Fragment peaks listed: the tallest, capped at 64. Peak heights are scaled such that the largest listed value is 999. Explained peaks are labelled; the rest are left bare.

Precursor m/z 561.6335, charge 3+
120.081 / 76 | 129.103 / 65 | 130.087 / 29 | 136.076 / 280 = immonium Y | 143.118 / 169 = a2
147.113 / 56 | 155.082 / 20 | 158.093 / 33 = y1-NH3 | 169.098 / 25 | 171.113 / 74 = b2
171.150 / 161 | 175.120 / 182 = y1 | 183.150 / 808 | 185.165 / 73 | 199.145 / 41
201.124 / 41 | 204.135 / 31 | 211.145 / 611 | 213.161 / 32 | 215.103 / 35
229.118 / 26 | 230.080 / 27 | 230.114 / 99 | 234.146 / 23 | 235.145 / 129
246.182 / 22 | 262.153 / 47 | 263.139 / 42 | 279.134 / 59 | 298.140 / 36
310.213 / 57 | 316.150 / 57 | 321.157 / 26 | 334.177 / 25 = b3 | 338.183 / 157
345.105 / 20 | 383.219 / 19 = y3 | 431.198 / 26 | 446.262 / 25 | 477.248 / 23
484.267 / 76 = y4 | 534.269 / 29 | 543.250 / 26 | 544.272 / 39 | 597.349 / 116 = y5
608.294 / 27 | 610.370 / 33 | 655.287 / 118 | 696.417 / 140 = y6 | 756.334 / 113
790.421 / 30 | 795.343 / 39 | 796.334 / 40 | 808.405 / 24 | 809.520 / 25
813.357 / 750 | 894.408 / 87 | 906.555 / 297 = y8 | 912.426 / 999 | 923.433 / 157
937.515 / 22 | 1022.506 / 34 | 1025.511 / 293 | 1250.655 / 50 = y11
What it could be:
  AVYVDNDPIVLTHAR (99%)
Mods: none
Formula: C75H119N21O23
Monoisotopic mass: 1681.8788 Da
Precursor error: -0.1 ppm
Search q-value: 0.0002
Species: Streptomyces rimosus
Observed mass: 1681.879 Da
Order taken from the database: A1-V2, D5-D7, P8-I9, H13-A14

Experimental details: The sample comes from Streptomyces rimosus subsp. rimosus. Sample conditions: material: cells. Digestion enzyme: trypsin. Run on Q Exactive HF. Note that fragments of known charge are reported as if singly charged.